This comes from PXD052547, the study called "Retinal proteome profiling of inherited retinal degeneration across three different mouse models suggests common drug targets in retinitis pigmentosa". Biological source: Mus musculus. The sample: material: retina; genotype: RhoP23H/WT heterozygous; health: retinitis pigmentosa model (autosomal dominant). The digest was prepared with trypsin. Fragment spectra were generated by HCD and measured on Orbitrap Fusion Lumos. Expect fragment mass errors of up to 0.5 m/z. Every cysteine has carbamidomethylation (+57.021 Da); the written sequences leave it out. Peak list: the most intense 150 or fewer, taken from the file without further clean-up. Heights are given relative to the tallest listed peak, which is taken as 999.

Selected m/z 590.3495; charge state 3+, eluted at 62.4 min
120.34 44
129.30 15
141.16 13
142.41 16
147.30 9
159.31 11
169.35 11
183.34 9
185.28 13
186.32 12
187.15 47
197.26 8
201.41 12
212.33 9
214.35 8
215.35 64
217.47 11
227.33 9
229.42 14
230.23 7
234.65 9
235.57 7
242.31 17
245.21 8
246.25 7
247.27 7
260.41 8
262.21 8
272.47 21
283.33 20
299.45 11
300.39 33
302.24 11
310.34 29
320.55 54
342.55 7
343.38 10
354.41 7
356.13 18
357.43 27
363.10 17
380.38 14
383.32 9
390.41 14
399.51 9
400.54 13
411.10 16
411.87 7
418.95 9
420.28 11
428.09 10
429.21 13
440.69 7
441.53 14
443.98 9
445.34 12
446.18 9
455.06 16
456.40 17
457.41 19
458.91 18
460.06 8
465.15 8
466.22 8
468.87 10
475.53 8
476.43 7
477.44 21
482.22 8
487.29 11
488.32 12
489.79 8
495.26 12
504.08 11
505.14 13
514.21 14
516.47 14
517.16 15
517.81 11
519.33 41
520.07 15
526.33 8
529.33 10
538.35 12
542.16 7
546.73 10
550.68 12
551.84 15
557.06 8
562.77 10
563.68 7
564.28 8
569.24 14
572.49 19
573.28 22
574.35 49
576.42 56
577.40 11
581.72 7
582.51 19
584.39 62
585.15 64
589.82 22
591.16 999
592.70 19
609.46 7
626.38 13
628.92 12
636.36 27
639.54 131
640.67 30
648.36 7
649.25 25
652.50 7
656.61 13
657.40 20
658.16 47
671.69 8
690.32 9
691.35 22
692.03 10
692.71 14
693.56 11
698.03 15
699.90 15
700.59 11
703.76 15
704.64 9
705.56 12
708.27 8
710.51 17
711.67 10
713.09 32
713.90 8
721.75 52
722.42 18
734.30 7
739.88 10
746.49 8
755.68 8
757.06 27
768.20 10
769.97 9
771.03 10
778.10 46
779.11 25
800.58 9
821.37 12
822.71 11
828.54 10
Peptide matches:
  LTIQGLK[Carbamyl]DFAPGKPLK | highly likely
Mods: carbamylation on K7
Mass error: +1.1 ppm
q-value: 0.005
Precursor neutral mass: 1768.027 Da
Order taken from the database: L1-T2, G5-L6, K7-F9, P11-K13
Interpreted peaks: 147.30 (y1) | 260.41 (y2) | 357.43 (y3) | 639.54 (y6) | 320.55 (y6(2+)) | 710.51 (y7) | 572.49 (y10(2+)) | 721.75 (y13(2+)) | 778.10 (y14(2+)) | 519.33 (y14(3+)) | 215.35 (b2) | 456.40 (b4) | 626.38 (b6) | 187.15 (a2) | 300.39 (a3) | 584.39 (parent-H2O(3+)) | 120.34 (F immonium) | 640.67 (y6 13C) | 711.67 (y7 13C)